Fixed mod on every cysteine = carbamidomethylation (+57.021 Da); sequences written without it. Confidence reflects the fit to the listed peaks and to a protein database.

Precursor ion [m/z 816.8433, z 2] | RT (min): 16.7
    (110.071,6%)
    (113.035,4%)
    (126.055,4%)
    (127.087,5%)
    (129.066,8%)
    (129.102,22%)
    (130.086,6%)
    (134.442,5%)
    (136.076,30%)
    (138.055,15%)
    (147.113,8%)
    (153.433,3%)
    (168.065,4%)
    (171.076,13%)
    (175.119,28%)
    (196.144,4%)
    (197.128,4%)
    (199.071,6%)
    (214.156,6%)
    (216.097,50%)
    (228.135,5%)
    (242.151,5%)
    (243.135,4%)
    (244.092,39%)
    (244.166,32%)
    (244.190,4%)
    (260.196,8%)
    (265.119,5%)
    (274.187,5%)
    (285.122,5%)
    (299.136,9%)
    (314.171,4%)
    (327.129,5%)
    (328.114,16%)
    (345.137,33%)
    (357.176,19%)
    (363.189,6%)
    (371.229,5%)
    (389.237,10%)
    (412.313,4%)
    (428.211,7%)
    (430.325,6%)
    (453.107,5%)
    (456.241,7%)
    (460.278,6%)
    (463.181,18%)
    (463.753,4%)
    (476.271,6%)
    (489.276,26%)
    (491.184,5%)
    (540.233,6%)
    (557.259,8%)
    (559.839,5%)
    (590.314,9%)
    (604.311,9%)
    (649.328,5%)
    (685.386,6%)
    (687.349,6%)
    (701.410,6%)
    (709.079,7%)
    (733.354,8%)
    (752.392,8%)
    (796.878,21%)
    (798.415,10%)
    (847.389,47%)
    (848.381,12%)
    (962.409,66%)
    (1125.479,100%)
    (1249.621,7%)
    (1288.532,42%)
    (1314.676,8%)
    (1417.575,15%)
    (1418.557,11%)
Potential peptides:
1) TNEYYDNEDNTVR [0.99]
Modifications: none; Calculated monoisotopic mass: 1631.6700 Da; Backbone bonds with an ion: 10 of 12; Protein match: Mucin-19 (LOC102653655, A0A7M7IM09); Taxon: Apis mellifera; Order not shown by the fragments: T1-N2, N10-T11
Ion assignments: 136.08 = imm. Y, 175.12 = y1, 199.07 = b2-17, 216.10 = b2, 244.09 = int NE, 274.19 = y2, 327.13 = b3-18, 328.11 = b3-17, 345.14 = b3, 489.28 = y4, 491.18 = b4-17, 604.31 = y5, 733.35 = y6, 847.39 = y7, 962.41 = y8, 1125.48 = y9, 1288.53 = y10, 1417.58 = y11

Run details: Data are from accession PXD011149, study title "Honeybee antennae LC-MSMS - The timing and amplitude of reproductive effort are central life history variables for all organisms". The sample derives from Apis mellifera. Digestion: trypsin. Mass spectrometer: Q Exactive.